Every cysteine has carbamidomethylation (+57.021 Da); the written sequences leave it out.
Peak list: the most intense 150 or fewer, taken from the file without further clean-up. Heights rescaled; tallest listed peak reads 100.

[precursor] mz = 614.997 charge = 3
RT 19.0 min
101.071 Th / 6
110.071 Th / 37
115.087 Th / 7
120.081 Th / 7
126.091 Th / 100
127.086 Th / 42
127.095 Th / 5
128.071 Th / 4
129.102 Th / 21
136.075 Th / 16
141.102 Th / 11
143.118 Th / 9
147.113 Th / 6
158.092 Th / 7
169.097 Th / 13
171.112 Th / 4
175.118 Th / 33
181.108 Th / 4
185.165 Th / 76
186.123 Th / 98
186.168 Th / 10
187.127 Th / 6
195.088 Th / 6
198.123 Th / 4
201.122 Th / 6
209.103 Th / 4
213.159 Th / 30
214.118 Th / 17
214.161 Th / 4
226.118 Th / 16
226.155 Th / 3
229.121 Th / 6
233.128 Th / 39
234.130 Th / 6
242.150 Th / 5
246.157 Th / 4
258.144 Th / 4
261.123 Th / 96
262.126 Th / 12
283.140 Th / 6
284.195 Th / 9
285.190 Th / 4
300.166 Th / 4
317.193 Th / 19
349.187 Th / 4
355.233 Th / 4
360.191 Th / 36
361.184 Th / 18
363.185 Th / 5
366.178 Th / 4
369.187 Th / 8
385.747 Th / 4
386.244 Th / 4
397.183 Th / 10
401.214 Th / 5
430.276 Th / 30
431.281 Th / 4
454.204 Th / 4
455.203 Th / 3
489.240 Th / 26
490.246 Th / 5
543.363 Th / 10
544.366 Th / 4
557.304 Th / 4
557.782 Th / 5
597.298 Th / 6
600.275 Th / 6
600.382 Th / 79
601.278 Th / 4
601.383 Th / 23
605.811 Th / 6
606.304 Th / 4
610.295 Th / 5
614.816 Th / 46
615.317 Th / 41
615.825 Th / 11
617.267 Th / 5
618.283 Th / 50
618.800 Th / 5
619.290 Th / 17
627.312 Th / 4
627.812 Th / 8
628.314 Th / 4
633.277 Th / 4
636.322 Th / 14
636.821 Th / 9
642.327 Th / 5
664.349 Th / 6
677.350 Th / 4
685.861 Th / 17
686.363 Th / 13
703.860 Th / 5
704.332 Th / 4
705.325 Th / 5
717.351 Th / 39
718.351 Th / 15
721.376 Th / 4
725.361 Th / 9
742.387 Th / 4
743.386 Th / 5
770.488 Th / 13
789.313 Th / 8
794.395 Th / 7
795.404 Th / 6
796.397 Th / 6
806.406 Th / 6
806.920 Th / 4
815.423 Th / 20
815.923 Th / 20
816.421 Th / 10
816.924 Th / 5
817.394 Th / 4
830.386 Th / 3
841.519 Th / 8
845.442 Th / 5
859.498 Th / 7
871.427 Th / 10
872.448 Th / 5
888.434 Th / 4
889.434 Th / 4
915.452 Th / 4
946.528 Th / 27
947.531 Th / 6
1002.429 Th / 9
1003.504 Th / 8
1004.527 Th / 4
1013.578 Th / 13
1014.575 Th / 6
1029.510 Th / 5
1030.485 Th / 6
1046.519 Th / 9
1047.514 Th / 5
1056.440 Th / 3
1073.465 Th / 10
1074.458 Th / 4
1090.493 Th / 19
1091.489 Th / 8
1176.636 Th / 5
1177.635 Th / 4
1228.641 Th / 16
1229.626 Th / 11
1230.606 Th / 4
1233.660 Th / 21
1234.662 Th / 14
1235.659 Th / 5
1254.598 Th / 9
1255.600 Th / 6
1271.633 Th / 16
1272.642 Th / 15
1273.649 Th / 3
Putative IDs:
* IVPYVPQGTK[Carbamyl]VEQGER (80%)
* something else (20%)
Ion assignments:
- immonium Q, 101.071
- immonium Y, 136.075
- y1-NH3, 158.092
- y1, 175.118
- a2, 185.165
- a2 isotope, 186.168
- b2, 213.159
- b2 isotope, 214.161
- int(PQG), 283.140
- int(VPY), 360.191
- y3, 361.184
- y4, 489.240
- y4 isotope, 490.246
- y5-H2O, 600.275
- y5-H2O isotope, 601.278
- y5, 618.283
- y5 isotope, 619.290
- y11-H2O 2+, 627.312
- y11-NH3 2+, 627.812
- y11-NH3 2+ isotope, 628.314
- y11 2+, 636.322
- y11 2+ isotope, 636.821
- int(PYVPQG), 642.327
- y6, 717.351
- y6 isotope, 718.351
- y7-NH3, 871.427
- y9, 1046.519
- y9 isotope, 1047.514
- y11-NH3, 1254.598
- y11-NH3 isotope, 1255.600
- y11, 1271.633
- y11 isotope, 1272.642
- y11 2nd isotope, 1273.649

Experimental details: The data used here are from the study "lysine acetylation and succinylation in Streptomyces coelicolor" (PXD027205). Organism of origin: Streptomyces coelicolor. Experimental condition: strain: M145; material: mycelium cells; medium: TSB with 50 mM glucose; time: log phase, 2 days. Protein cleavage by trypsin. Precursors were fragmented using HCD; instrument: Q Exactive HF-X.